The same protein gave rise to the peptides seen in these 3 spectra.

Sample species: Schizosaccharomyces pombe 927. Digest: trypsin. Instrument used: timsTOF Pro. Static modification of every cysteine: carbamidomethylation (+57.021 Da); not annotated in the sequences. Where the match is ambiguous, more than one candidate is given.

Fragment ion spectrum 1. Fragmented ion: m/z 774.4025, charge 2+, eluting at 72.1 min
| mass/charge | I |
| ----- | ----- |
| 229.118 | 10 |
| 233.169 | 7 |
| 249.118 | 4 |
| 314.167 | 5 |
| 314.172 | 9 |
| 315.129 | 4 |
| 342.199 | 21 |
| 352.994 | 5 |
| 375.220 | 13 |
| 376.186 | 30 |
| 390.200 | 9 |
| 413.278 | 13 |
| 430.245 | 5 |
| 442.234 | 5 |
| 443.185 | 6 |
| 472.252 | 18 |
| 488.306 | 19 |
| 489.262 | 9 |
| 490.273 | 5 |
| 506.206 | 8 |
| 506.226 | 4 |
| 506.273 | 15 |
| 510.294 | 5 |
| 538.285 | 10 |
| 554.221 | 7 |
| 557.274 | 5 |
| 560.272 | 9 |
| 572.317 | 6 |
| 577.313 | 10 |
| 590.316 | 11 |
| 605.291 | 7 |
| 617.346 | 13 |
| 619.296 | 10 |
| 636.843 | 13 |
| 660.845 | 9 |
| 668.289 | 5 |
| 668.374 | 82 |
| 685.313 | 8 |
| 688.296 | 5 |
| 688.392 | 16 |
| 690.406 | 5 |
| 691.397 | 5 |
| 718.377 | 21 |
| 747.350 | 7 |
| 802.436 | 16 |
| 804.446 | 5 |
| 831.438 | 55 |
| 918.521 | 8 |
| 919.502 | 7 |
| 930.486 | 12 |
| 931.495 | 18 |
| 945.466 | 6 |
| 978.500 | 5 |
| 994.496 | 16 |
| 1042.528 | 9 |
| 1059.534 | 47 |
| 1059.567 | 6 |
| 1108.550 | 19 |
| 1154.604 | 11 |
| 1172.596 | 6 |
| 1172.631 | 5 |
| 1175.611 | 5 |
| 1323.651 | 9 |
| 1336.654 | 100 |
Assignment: VEFIEQNAEILDK
Estimated confidence: 0.99
Peaks accounted for: b2+ 229.12, int(AEI) 314.17, int(NAE) 315.13, int(ILD) 342.20, y3+ 375.22, b3+ 376.19, int(EFI) 390.20, int(EQNA) 443.19, y4+ 488.31, b4+ 489.26, y5+ 617.35, y6+ 688.39, y7+ 802.44, y8+ 930.49, y9+ 1059.53, y10-H2O+ 1154.60, y10+ 1172.63

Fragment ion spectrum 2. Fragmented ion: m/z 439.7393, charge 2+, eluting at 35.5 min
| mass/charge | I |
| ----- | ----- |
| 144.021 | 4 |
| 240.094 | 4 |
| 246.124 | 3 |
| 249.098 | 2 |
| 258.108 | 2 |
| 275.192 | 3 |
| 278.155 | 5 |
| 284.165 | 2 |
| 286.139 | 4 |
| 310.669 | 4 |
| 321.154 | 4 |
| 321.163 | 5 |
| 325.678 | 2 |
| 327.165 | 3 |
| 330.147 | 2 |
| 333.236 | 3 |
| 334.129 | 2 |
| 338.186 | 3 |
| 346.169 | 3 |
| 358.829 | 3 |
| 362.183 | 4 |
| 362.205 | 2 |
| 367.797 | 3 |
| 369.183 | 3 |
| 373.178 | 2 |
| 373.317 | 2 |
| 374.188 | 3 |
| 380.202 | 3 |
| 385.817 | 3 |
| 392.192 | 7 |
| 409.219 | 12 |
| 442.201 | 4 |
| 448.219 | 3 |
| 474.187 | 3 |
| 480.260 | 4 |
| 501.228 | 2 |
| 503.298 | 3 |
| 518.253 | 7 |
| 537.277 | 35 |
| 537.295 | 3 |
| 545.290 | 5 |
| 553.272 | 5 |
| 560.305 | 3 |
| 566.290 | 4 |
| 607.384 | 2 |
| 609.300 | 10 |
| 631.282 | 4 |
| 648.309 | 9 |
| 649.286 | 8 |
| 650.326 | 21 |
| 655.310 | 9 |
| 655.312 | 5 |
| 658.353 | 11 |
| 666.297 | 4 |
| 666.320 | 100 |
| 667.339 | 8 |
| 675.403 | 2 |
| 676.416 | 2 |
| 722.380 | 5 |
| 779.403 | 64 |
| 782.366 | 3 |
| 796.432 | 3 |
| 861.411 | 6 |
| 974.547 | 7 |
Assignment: VLEQAYR
Estimated confidence: 0.99
Peaks accounted for: int(EQ) 258.11, y2-NH3+ 321.15, y3-NH3+ 392.19, y3+ 409.22, y4+ 537.28, y5-H2O+ 648.31, y5+ 666.32, y6+ 779.40

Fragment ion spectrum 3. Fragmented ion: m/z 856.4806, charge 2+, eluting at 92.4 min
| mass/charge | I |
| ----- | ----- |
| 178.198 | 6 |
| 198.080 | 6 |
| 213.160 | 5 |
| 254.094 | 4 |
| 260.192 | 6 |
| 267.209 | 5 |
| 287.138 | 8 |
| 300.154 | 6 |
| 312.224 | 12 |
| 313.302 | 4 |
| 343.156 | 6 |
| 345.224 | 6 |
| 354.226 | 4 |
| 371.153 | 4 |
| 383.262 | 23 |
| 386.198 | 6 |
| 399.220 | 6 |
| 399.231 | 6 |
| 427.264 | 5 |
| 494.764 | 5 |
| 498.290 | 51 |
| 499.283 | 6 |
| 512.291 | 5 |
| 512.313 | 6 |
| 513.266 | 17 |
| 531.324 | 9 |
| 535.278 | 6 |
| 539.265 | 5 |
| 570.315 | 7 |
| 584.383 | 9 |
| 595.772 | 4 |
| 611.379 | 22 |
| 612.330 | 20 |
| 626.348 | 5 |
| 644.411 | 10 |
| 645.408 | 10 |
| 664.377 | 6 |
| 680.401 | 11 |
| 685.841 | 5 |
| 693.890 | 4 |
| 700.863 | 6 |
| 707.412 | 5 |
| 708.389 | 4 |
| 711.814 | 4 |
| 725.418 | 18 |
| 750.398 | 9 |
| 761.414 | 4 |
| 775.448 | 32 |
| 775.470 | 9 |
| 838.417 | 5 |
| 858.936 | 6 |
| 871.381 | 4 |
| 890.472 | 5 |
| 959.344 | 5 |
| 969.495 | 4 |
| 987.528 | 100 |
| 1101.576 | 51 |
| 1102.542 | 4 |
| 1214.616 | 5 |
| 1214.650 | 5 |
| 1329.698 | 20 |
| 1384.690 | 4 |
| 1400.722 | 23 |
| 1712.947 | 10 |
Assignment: VIVADINPDMLSVGLR
Estimated confidence: 0.99
Peaks accounted for: b2+ 213.16, int(ADI) 300.15, b3+ 312.22, y3+ 345.22, b4+ 383.26, y4-NH3+ 427.26, b5+ 498.29, y5+ 531.32, b6+ 611.38, y6+ 644.41, y13++ 700.86, b7-H2O+ 707.41, b7-NH3+ 708.39, b7+ 725.42, y14++ 750.40, y7+ 775.45, y8+ 890.47, y9+ 987.53, y10+ 1101.58, y11+ 1214.65, y12+ 1329.70, y13+ 1400.72

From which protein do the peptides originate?
2-methoxy-6-polyprenyl-1,4-benzoquinol methylase, mitochondrial (coq5, P87230).

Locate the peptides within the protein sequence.
VIVADINPDMLSVGLR (139-154), VEFIEQNAEILDK (167-179), VLEQAYR (203-209).

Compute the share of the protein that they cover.
The protein has 305 residues and they cover 36 of them (12%).